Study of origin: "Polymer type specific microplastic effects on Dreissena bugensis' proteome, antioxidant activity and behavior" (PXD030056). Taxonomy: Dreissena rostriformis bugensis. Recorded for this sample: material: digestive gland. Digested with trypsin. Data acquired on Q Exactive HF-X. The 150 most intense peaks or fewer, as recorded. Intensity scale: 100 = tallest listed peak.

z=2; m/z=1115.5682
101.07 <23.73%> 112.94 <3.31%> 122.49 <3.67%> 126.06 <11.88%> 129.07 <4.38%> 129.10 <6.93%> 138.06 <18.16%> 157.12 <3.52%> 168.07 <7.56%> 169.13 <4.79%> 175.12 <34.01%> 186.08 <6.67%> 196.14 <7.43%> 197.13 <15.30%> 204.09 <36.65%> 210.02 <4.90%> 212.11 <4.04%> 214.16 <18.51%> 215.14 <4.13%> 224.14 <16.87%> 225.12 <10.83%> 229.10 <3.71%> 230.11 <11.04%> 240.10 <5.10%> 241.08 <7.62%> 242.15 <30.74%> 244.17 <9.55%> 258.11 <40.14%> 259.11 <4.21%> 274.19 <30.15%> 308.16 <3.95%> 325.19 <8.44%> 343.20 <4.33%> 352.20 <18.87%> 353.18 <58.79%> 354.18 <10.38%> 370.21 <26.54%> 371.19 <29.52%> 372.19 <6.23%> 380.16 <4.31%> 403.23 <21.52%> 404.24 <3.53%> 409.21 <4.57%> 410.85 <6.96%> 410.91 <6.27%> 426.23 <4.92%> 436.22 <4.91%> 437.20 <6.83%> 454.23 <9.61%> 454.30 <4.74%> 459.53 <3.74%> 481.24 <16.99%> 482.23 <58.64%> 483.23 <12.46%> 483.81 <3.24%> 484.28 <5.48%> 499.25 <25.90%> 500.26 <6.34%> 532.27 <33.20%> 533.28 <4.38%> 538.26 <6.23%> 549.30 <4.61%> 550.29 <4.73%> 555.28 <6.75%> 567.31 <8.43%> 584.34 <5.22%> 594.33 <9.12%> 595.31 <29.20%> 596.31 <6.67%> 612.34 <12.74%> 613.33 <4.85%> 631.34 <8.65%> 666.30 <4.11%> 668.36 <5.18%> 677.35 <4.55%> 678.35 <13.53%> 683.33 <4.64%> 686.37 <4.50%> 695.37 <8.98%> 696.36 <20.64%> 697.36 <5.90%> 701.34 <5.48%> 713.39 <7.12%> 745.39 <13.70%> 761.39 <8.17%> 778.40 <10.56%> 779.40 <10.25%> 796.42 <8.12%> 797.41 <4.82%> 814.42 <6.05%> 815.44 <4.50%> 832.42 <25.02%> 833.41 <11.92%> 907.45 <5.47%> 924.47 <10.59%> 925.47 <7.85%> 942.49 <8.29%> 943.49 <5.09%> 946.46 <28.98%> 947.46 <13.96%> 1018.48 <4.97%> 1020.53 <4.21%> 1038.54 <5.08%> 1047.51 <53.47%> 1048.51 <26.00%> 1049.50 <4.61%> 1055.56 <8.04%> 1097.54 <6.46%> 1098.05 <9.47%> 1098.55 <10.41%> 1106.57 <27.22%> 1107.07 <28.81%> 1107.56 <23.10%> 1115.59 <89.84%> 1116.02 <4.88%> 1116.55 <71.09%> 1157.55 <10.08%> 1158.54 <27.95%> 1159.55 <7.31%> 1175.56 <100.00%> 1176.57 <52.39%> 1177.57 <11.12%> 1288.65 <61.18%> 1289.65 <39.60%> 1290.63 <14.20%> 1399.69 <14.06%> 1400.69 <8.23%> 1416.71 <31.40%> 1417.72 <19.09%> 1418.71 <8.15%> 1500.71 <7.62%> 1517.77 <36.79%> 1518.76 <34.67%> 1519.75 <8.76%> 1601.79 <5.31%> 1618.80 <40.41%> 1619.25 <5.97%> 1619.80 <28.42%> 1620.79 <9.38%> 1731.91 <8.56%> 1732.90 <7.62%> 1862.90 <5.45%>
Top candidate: QLQELTTQIQTNSNVEEVR
How sure: 0.99
Alternatives: n/a
PTMs: none | Formula: C92H156N28O36 | Calculated monoisotopic mass: 2229.1237 Da | Mass error: -0.8 ppm | Explained intensity: 73% | Bonds covered: 17 of 18 | Residues whose order the peaks leave open: Q1-L2
Labelled peaks: 175.12 [y1]; 274.19 [y2]; 403.23 [y3]; 532.27 [y4]; 631.34 [y5]; 745.39 [y6]; 832.42 [y7]; 946.46 [y8]; 1047.51 [y9]; 1175.56 [y10]; 1288.65 [y11]; 1416.71 [y12]; 1517.77 [y13]; 1618.80 [y14]; 1731.91 [y15]; 242.15 [b2]; 370.21 [b3]; 499.25 [b4]; 612.34 [b5]; 713.39 [b6]; 814.42 [b7]; 942.49 [b8]; 1055.56 [b9]; 1157.55 [y10-18]; 1158.54 [y10-17]; 1399.69 [y12-17]; 1500.71 [y13-17]; 1601.79 [y14-17]; 224.14 [b2-18]; 225.12 [b2-17]; 352.20 [b3-18]; 353.18 [b3-17]; 481.24 [b4-18]; 482.23 [b4-17]; 594.33 [b5-18]; 595.31 [b5-17]; 695.37 [b6-18]; 696.36 [b6-17]; 796.42 [b7-18]; 797.41 [b7-17]; 924.47 [b8-18]; 1038.54 [b9-17]; 101.07 [a1]; 214.16 [a2]; 584.34 [a5]; 1106.57 [parent-18^2]; 197.13 [int LT-18]; 215.14 [int LT]; 230.11 [int TQ]; 240.10 [int QE-18]; 258.11 [int QE]; 325.19 [int TQI-18]; 343.20 [int TQI]; 371.19 [int LQE]; 484.28 [int LQEL]; 259.11 [int QE isotope]; 354.18 [b3-17 isotope]; 372.19 [int LQE isotope]; 404.24 [y3 isotope]; 483.23 [b4-17 isotope]; 500.26 [b4 isotope]; 533.28 [y4 isotope]; 596.31 [b5-17 isotope]; 697.36 [b6-17 isotope]; 925.47 [b8-18 isotope]; 943.49 [b8 isotope]; 947.46 [y8 isotope]; 1048.51 [y9 isotope]; 1107.07 [parent-18^2 isotope]; 1107.56 [parent-18^2 2nd isotope]; 1159.55 [y10-17 isotope]; 1176.57 [y10 isotope]; 1177.57 [y10 2nd isotope]; 1289.65 [y11 isotope]; 1400.69 [y12-17 isotope]; 1417.72 [y12 isotope]; 1418.71 [y12 2nd isotope]; 1518.76 [y13 isotope]; 1619.80 [y14 isotope]; 1620.79 [y14 2nd isotope]; 1732.90 [y15 isotope]